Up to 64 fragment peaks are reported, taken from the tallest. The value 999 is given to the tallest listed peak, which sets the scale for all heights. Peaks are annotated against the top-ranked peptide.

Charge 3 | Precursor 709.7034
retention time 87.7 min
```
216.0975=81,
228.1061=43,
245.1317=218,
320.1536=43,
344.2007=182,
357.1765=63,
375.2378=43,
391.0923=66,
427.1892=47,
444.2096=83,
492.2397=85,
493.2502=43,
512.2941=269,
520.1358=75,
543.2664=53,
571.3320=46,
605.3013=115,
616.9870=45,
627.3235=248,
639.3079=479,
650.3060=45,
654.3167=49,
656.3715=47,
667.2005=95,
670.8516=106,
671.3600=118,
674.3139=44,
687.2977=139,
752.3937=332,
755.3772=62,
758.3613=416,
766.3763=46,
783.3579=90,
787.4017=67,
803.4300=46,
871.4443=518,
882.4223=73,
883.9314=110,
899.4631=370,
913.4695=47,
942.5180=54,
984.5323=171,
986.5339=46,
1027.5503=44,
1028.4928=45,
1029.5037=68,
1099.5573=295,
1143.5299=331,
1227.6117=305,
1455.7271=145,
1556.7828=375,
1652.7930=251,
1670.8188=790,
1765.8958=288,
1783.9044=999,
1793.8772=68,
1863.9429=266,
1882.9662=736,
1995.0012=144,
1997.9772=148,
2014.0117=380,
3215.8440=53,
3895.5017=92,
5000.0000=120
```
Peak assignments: 375.24 [y3], 512.29 [y4], 627.32 [y5], 758.36 [y6], 871.44 [y7], 984.53 [y8], 1099.56 [y9], 1227.61 [y10], 670.85 [y11(2+)], 1455.73 [y12], 1556.78 [y13], 1670.82 [y14], 1783.90 [y15], 1882.97 [y16], 2014.01 [y17], 245.13 [b2], 344.20 [b3], 571.33 [b5], 787.40 [b7], 605.30 [y10-18(2+)], 1652.79 [y14-18], 1765.90 [y15-18], 216.10 [int NT], 357.18 [int DLQ], 444.21 [int LNTD]
Likeliest peptide: IMVLNTDLQDILMDHSLR (99%)
Molecular formula: C91H155N25O29S2 | Precursor error: +0.9 ppm | Share of listed intensity explained: 63% | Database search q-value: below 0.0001 | Order not shown by the fragments: S16-R18
Probable co-eluting peptide: DC(cam)DEFIFWMR, charge 2, m/z 709.79; its peaks: 391.09 [b3], 492.24 [y3], 520.14 [b4], 639.31 [y4], 667.20 [b5], 752.39 [y5], 899.46 [y6], 1143.53 [y8]

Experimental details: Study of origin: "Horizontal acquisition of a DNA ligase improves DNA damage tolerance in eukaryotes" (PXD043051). Sample source (organism): Adineta vaga. Conditions of this sample: material: whole animal soluble protein extract. Protease for the digest: trypsin. Instrument for these spectra: timsTOF Pro.